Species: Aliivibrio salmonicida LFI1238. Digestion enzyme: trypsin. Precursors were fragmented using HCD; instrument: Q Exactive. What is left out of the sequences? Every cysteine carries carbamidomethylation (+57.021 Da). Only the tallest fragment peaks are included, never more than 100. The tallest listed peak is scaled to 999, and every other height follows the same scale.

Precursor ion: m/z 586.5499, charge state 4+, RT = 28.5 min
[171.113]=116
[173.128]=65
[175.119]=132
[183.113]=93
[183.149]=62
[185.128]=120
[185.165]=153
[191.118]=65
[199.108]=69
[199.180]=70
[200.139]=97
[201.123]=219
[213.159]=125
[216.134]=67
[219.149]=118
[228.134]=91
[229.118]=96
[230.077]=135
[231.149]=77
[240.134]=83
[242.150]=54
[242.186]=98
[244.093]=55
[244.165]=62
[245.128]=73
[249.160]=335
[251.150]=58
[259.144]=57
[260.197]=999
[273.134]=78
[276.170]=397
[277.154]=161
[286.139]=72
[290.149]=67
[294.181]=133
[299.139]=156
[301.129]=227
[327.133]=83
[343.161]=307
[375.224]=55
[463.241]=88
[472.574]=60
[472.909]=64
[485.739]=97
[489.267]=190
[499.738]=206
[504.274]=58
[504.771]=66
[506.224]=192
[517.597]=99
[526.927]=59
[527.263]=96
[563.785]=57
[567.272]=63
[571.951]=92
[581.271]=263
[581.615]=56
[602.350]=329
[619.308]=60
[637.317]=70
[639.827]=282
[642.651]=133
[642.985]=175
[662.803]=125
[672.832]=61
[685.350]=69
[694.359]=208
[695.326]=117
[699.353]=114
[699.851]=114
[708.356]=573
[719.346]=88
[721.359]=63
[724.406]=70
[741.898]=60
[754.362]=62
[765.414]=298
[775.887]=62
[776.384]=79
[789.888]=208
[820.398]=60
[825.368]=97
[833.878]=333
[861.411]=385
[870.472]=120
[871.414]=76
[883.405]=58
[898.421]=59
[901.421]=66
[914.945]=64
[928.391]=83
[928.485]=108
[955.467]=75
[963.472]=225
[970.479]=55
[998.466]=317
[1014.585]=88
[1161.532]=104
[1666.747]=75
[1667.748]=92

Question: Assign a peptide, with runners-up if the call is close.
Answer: AAFKPTYDRLDHYYLNDIK (0.99)

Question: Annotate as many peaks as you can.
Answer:
- y2-18, 242.186
- y2, 260.197
- b3, 290.149
- internal LND, 343.161
- y3, 375.224
- b12^3, 472.574
- b12^3+i, 472.909
- y4, 489.267
- internal YLND, 506.224
- b13^3, 526.927
- b13^3+i, 527.263
- y5, 602.350
- b11^2, 639.827
- y15^3, 642.651
- y15^3+i, 642.985
- y16^3, 685.350
- b12-18^2, 699.353
- b12-18^2+i, 699.851
- b12^2, 708.356
- y6, 765.414
- b13^2, 789.888
- b14^2, 871.414
- y14^2, 914.945
- y7, 928.485
- y15^2, 963.472